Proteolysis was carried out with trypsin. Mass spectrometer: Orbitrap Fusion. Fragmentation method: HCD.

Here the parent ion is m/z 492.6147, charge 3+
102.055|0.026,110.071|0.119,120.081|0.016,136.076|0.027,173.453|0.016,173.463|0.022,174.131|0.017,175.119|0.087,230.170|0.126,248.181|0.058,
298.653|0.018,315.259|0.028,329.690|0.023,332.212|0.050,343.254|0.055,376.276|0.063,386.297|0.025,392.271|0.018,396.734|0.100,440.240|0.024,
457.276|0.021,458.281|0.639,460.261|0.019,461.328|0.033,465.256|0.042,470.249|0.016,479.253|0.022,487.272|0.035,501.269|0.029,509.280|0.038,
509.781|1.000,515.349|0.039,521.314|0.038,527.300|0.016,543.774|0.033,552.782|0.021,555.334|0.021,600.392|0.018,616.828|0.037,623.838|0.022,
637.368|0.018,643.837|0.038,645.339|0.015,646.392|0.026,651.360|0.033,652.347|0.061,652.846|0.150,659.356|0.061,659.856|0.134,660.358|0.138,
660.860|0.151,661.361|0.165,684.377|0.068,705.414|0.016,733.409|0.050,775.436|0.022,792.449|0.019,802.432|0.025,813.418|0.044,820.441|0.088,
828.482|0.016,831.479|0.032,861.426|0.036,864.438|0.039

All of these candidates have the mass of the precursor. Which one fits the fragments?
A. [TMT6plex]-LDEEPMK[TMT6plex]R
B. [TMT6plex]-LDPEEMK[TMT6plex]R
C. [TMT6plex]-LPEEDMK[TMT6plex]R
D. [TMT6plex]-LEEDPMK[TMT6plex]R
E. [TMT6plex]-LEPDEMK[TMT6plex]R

B, which is [TMT6plex]-LDPEEMK[TMT6plex]R. In terms of matched b and y ions, the counts are 7 for A, 10 for B, 5 for C, 5 for D and 8 for E.

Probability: 0.99
Peak assignments: 175.119 y1; 332.212 y3++; 396.734 y4++; 509.781 y6++; 343.254 b1; 458.281 b2; 555.334 b3; 684.377 b4; 813.418 b5; 651.360 b7++; 515.349 y2-NH3; 646.392 y3-NH3; 775.436 y4-NH3; 501.269 y6-NH3++; 315.259 a1; 102.055 imm E; 230.170 tag ion